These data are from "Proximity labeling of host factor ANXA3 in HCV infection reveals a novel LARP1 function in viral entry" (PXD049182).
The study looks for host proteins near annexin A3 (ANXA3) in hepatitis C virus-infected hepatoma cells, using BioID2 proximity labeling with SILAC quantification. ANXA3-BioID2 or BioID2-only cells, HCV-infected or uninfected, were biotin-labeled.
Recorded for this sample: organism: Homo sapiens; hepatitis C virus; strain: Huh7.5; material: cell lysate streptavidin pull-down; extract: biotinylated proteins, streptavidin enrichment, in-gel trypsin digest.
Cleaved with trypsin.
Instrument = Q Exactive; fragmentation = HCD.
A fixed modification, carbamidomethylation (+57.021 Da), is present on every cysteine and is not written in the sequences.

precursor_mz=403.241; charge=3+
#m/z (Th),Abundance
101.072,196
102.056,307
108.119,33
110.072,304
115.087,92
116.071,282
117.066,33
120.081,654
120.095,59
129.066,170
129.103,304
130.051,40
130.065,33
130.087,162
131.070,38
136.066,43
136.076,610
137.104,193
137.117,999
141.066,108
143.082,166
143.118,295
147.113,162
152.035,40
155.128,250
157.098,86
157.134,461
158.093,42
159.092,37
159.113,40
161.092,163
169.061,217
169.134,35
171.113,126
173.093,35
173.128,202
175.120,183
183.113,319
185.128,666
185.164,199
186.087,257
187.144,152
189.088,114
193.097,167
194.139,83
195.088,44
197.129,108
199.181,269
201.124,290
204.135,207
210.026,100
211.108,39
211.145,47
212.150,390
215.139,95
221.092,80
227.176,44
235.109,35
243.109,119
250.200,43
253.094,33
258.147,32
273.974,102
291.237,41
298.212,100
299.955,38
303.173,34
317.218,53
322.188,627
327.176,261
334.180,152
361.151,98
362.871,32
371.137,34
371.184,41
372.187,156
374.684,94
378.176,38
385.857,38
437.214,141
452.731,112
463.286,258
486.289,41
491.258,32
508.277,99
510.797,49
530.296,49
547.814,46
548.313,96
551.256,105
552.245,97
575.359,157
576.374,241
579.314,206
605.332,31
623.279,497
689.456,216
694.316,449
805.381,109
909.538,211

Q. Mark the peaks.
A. 101.072 -> Q immonium, 136.076 -> Y immonium, 137.117 -> y1-H2O, 143.118 -> a2, 155.128 -> y1, 171.113 -> b2, 194.139 -> y2-H2O, 212.150 -> y2, 327.176 -> y3, 463.286 -> y4, 547.814 -> y10^2, 576.374 -> y5, 689.456 -> y6, 909.538 -> y8

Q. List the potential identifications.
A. IGQGYLIK(+8.01)DGK(+8.01)
ID confidence: high, 99%

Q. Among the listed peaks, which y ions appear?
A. y1, y2, y3, y4, y5, y6, y8 and y10.